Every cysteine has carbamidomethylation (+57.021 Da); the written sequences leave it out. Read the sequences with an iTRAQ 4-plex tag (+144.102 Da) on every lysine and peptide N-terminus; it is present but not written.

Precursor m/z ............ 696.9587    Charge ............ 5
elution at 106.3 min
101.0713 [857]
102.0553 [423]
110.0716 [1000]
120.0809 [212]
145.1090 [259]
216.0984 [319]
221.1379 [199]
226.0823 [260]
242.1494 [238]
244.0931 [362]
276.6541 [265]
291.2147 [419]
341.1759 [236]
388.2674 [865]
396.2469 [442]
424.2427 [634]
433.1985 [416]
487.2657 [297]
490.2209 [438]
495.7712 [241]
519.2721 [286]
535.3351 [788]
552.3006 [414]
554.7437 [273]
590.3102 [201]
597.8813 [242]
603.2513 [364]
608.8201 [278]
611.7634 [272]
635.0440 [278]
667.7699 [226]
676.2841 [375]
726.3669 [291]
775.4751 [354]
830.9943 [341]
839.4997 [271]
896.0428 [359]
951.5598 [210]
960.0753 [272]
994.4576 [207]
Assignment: AAHQES[Phospho]DNENEIQIQNQLKKDFPK
Est. probability: 99%
Alternatives: none
Monoisotopic mass: 3479.7533 Da
Bond coverage: 11 of 23
Protein's organism: Mus musculus
Observed mass: 3479.757 Da
Fragment annotation:
101.0713 [857] = immonium Q
102.0553 [423] = immonium E
110.0716 [1000] = immonium H
120.0809 [212] = immonium F
145.1090 [259] = tag ion
216.0984 [319] = NE-CO internal
221.1379 [199] = ?
226.0823 [260] = NE-H2O internal
242.1494 [238] = IQ internal
244.0931 [362] = NE internal
276.6541 [265] = b(4)^2
291.2147 [419] = y(1)
341.1759 [236] = b(5)^2
388.2674 [865] = y(2)
396.2469 [442] = a(3)
424.2427 [634] = b(3)
433.1985 [416] = b(7)-H3PO4^2
487.2657 [297] = ?
490.2209 [438] = b(8)-H3PO4^2
495.7712 [241] = ?
519.2721 [286] = ?
535.3351 [788] = y(3)
552.3006 [414] = b(4)
554.7437 [273] = b(9)-H3PO4^2
590.3102 [201] = ?
597.8813 [242] = y(6)^2
603.2513 [364] = ?
608.8201 [278] = ?
611.7634 [272] = b(10)-H3PO4^2
635.0440 [278] = ?
667.7699 [226] = ?
676.2841 [375] = b(11)-H3PO4^2
726.3669 [291] = ?
775.4751 [354] = y(9)^2
830.9943 [341] = y(10)-NH3^2
839.4997 [271] = y(10)^2
896.0428 [359] = y(11)^2
951.5598 [210] = y(12)-NH3^2
960.0753 [272] = y(12)^2
994.4576 [207] = ?

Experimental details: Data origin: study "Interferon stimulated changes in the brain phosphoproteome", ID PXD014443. The material is from Mus musculus. Conditions of this sample: material: primary astrocytes; extract: singly phosphorylated peptides; fraction: 2. Digestion: trypsin. Spectra were acquired on Q Exactive.